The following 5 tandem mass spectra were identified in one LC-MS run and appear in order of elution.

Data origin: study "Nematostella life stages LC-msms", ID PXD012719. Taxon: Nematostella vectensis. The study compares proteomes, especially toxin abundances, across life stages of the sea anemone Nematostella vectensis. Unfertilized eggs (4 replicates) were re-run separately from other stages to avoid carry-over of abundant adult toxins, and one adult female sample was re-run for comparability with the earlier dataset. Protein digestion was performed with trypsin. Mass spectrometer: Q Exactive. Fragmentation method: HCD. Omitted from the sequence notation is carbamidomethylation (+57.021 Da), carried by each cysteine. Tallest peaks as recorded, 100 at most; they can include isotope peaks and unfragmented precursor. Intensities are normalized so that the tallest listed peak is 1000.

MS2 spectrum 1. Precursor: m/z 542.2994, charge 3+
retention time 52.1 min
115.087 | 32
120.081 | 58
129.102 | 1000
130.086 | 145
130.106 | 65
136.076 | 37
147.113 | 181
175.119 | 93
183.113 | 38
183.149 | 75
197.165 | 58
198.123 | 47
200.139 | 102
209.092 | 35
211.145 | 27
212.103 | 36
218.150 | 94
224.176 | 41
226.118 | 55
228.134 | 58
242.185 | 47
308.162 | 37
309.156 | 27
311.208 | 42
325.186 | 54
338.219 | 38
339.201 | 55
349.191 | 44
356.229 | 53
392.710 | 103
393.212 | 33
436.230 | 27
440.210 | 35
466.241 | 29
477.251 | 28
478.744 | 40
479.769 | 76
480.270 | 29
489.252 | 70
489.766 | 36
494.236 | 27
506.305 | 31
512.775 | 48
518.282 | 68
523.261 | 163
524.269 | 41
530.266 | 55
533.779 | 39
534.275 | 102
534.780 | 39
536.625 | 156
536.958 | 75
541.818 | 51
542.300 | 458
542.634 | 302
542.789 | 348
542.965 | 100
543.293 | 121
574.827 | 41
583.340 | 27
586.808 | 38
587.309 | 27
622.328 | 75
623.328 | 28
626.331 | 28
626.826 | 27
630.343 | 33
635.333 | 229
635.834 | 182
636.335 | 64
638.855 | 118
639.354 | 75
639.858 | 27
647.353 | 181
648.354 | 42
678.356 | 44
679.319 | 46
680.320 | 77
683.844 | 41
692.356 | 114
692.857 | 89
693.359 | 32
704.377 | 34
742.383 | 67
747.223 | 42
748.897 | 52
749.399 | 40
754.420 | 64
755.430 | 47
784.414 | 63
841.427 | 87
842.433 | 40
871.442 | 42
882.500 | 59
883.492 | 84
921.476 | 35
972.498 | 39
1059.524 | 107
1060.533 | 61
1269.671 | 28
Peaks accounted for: 147.11 y(1) | 218.15 y(2) | 349.19 y(3) | 477.25 y(4) | 647.35 y(6) | 784.41 y(7) | 392.71 y(7)++ | 871.44 y(8) | 436.23 y(8)++ | 972.50 y(9) | 1059.52 y(10) | 530.27 y(10)++ | 586.81 y(11)++ | 1269.67 y(12) | 635.33 y(12)++ | 692.36 y(13)++ | 748.90 y(14)++ | 242.19 b(2) | 356.23 b(3) | 489.77 b(9)++ | 518.28 b(10)++ | 574.83 b(11)++ | 638.86 b(12)++ | 704.38 b(13)++ | 129.10 y(1)-H2O | 130.09 y(1)-NH3 | 200.14 y(2)-H2O | 626.33 y(12)-H2O++ | 683.84 y(13)-NH3++ | 224.18 b(2)-H2O | 338.22 b(3)-H2O | 339.20 b(3)-NH3 | 630.34 b(12)-NH3++ | 536.63 parent-NH3+++ | 542.30 parent+++ | 183.15 int PL-CO | 211.15 int PL | 212.10 int NP | 228.13 int LN | 325.19 int LNP | 130.11 y(1)-H2O isotope | 393.21 y(7)++ isotope | 536.96 parent-NH3+++ isotope | 542.63 parent+++ isotope | 542.97 parent+++ 2nd isotope | 587.31 y(11)++ isotope | 635.83 y(12)++ isotope | 636.34 y(12)++ 2nd isotope | 639.35 b(12)++ isotope | 639.86 b(12)++ 2nd isotope | 648.35 y(6) isotope | 692.86 y(13)++ isotope | 693.36 y(13)++ 2nd isotope | 749.40 y(14)++ isotope | 1060.53 y(10) isotope
Suggested sequence: KLNPLSTSHGLQMAK, almost certain, 99%
Calculated mass: 1623.8767 Da
Mass error: -0.2 ppm
Explained intensity: 67%
Bond coverage: 14 of 14

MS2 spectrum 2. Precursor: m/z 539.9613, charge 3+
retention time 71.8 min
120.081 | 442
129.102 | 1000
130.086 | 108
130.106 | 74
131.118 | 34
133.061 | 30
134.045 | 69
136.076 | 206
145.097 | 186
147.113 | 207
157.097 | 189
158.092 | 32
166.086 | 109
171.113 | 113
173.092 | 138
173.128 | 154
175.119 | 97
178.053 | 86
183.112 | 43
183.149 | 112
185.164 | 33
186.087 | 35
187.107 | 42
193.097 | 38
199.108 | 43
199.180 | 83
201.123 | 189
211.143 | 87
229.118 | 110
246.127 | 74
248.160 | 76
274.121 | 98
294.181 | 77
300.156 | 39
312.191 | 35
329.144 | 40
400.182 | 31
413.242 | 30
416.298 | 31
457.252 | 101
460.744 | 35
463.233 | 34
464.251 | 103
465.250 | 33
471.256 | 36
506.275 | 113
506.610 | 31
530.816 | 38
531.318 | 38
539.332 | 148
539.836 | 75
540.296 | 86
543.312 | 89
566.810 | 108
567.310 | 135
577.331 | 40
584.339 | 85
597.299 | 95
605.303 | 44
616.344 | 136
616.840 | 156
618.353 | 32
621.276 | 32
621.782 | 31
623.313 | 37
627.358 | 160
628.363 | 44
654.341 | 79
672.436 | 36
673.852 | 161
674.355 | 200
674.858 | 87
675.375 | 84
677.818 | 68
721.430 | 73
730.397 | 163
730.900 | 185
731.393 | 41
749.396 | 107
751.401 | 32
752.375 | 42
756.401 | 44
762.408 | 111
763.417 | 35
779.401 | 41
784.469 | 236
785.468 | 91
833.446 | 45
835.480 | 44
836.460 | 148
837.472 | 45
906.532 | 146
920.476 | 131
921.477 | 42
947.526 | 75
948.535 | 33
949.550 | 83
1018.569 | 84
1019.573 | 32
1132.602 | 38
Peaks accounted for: 175.12 y(1) | 416.30 y(3) | 618.35 y(5) | 675.38 y(6) | 762.41 y(7) | 833.45 y(8) | 920.48 y(9) | 460.74 y(9)++ | 597.30 y(11)++ | 506.28 y(14)+++ | 199.11 b(2) | 312.19 b(3) | 158.09 y(1)-NH3 | 294.18 b(3)-H2O | 171.11 a(2) | 506.61 y(14)+++ isotope | 763.42 y(7) isotope | 921.48 y(9) isotope
Suggested sequence: TPLLCISASGSDKLR, highly likely, 90%
Calculated mass: 1616.8556 Da
Mass error: +4.0 ppm
Explained intensity: 12%
Bond coverage: 11 of 14
Probably co-isolated: GYRVEFNSSIGPYK, 3+, precursor 539.61. Ions: 147.11 y(1) | 464.25 y(4) | 577.33 y(5) | 605.30 b(5) | 751.40 y(7) | 752.38 b(6)

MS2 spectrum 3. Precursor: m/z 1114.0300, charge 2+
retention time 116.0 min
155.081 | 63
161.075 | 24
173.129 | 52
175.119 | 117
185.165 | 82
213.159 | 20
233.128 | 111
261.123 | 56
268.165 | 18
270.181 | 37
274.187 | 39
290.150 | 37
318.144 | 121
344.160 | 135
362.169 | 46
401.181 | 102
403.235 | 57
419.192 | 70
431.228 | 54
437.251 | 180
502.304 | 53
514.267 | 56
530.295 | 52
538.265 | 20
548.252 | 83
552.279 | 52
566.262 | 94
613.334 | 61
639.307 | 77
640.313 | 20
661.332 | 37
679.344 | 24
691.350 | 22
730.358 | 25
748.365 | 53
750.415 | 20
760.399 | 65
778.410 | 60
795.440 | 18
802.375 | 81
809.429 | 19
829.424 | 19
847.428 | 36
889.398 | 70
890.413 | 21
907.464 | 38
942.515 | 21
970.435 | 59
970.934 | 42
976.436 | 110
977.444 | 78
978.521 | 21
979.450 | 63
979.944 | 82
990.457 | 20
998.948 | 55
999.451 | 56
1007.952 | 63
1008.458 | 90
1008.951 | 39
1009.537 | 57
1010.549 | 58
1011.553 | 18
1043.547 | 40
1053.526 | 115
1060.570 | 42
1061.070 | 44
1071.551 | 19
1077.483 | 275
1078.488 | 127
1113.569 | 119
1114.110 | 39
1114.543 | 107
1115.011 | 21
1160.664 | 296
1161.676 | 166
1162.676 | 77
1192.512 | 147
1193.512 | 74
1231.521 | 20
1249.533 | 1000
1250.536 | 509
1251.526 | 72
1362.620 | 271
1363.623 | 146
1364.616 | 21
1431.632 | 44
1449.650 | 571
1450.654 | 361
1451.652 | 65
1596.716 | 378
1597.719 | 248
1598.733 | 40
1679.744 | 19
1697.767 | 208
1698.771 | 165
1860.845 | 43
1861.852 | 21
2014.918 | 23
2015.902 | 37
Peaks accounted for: 175.12 y(1) | 274.19 y(2) | 437.25 y(3) | 552.28 y(4) | 639.31 y(5) | 802.38 y(6) | 889.40 y(7) | 976.44 y(8) | 1077.48 y(9) | 1192.51 y(10) | 1249.53 y(11) | 1362.62 y(12) | 1449.65 y(13) | 1596.72 y(14) | 1697.77 y(15) | 1860.85 y(16) | 979.45 y(17)++ | 2014.92 y(18) | 1007.95 y(18)++ | 213.16 b(2) | 270.18 b(3) | 530.30 b(5) | 778.41 b(7) | 978.52 b(9) | 1231.52 y(11)-H2O | 1431.63 y(13)-H2O | 1679.74 y(15)-H2O | 970.44 y(17)-H2O++ | 998.95 y(18)-H2O++ | 613.33 b(6)-H2O | 760.40 b(7)-H2O | 847.43 b(8)-H2O | 185.17 a(2) | 502.30 a(5) | 750.42 a(7) | 155.08 int GP | 233.13 int PY-CO | 261.12 int PY | 268.17 int LGP | 318.14 int GPY | 344.16 int PYT-H2O | 362.17 int PYT | 419.19 int GPYT | 431.23 int LGPY | 640.31 y(5) isotope | 970.93 y(17)-H2O++ isotope | 977.44 y(8) isotope | 979.94 y(17)++ isotope | 999.45 y(18)-H2O++ isotope | 1008.46 y(18)++ isotope | 1008.95 y(18)++ 2nd isotope | 1078.49 y(9) isotope | 1193.51 y(10) isotope | 1250.54 y(11) isotope | 1363.62 y(12) isotope | 1364.62 y(12) 2nd isotope | 1450.65 y(13) isotope | 1451.65 y(13) 2nd isotope | 1597.72 y(14) isotope | 1598.73 y(14) 2nd isotope | 1698.77 y(15) isotope | 1861.85 y(16) isotope
Suggested sequence: VLGPYTFSIGDTSSYSDYVR, almost certain, 99%
Calculated mass: 2226.0481 Da
Mass error: -1.2 ppm
Explained intensity: 77%
Bond coverage: 18 of 19

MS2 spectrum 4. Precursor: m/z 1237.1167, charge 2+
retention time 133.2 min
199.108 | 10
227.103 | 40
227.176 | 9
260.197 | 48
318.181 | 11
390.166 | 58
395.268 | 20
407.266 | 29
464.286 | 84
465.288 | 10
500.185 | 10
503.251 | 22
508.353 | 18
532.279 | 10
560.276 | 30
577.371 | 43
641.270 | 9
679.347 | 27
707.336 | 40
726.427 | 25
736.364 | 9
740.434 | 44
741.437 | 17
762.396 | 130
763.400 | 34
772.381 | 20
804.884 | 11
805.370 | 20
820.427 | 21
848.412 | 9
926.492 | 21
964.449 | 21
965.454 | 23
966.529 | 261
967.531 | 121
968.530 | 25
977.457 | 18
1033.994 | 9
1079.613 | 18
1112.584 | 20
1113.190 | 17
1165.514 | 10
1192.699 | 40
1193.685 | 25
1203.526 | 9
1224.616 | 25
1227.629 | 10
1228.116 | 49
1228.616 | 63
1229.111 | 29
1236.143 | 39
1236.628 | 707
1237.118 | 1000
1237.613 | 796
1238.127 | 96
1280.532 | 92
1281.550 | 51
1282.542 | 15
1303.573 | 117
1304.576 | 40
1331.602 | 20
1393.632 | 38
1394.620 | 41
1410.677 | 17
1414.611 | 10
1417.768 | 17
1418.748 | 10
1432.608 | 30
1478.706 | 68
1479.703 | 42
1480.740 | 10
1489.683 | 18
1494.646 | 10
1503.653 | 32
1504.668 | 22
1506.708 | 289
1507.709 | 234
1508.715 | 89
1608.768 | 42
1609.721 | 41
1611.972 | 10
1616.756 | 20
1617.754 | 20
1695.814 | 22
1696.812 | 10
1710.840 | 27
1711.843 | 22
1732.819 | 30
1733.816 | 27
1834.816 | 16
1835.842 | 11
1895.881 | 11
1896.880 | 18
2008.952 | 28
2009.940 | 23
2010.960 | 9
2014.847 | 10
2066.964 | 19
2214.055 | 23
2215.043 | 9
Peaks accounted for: 260.20 y(2) | 407.27 y(3) | 464.29 y(4) | 577.37 y(5) | 740.43 y(6) | 966.53 y(8) | 1079.61 y(9) | 1192.70 y(10) | 1710.84 y(14) | 762.40 b(6) | 1165.51 b(9) | 1280.53 b(10) | 1393.63 b(11) | 1506.71 b(12) | 1732.82 b(14) | 1895.88 b(15) | 2008.95 b(16) | 1418.75 y(12)-H2O | 1489.68 b(12)-NH3 | 1478.71 a(12) | 1228.12 parent-NH3++ | 199.11 int PE-CO | 227.10 int PE | 227.18 int LI | 318.18 int LGF | 390.17 int PEY | 503.25 int IPEY | 560.28 int PEYLG | 707.34 int PEYLGF | 465.29 y(4) isotope | 741.44 y(6) isotope | 763.40 b(6) isotope | 967.53 y(8) isotope | 968.53 y(8) 2nd isotope | 1228.62 parent-NH3++ isotope | 1229.11 parent-NH3++ 2nd isotope | 1479.70 a(12) isotope | 1507.71 b(12) isotope | 1508.72 b(12) 2nd isotope | 1711.84 y(14) isotope | 1733.82 b(14) isotope | 1896.88 b(15) isotope | 2009.94 b(16) isotope | 2010.96 b(16) 2nd isotope
Suggested sequence: RVFIMDNCEDLIPEYLGFIK selected as M+1, highly likely, 90%
Calculated mass: 2471.2229 Da
Explained intensity: 39%
Bond coverage: 10 of 19

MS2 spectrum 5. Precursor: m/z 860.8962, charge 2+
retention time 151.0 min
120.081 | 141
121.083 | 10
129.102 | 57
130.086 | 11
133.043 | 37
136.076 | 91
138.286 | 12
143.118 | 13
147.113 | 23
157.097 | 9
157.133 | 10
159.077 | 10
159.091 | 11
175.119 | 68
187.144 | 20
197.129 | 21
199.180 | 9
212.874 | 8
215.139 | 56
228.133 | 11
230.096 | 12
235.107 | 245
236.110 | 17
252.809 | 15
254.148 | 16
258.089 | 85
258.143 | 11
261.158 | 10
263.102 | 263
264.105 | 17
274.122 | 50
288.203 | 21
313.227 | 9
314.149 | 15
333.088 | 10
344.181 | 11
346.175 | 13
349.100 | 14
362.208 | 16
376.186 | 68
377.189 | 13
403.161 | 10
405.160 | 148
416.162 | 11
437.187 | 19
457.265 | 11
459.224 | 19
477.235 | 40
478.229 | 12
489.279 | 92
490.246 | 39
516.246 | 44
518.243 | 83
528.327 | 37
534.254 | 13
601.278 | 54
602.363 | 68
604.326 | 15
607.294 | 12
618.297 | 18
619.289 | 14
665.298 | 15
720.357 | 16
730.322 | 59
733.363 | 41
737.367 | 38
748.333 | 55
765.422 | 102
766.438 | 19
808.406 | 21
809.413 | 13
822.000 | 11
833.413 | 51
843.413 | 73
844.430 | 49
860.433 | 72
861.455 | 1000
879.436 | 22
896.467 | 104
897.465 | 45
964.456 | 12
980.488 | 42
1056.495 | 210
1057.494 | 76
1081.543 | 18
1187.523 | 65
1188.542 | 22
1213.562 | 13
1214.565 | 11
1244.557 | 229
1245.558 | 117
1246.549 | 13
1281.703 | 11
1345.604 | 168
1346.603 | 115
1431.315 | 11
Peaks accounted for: 175.12 y(1) | 288.20 y(2) | 489.28 y(4) | 602.36 y(5) | 765.42 y(6) | 896.47 y(7) | 1056.50 y(8) | 1187.52 y(9) | 1244.56 y(10) | 1345.60 y(11) | 263.10 b(2) | 376.19 b(3) | 477.24 b(4) | 534.25 b(5) | 665.30 b(6) | 879.44 y(7)-NH3 | 459.22 b(4)-H2O | 516.25 b(5)-H2O | 235.11 a(2) | 159.08 int TG | 187.14 int LT-CO | 197.13 int LT-H2O | 215.14 int LT | 228.13 int LN | 261.16 int FL | 349.10 int GMC | 362.21 int FLT | 478.23 int YLNS | 120.08 F immonium | 133.04 C(cam) immonium | 136.08 Y immonium | 121.08 F immonium isotope | 236.11 a(2) isotope | 264.11 b(2) isotope | 377.19 b(3) isotope | 897.47 y(7) isotope | 1057.49 y(8) isotope | 1245.56 y(10) isotope | 1346.60 y(11) isotope
Suggested sequence: DFLTGMCMYLNSLR, almost certain, 99%
Calculated mass: 1719.7783 Da
Mass error: -0.2 ppm
Explained intensity: 51%
Bond coverage: 11 of 13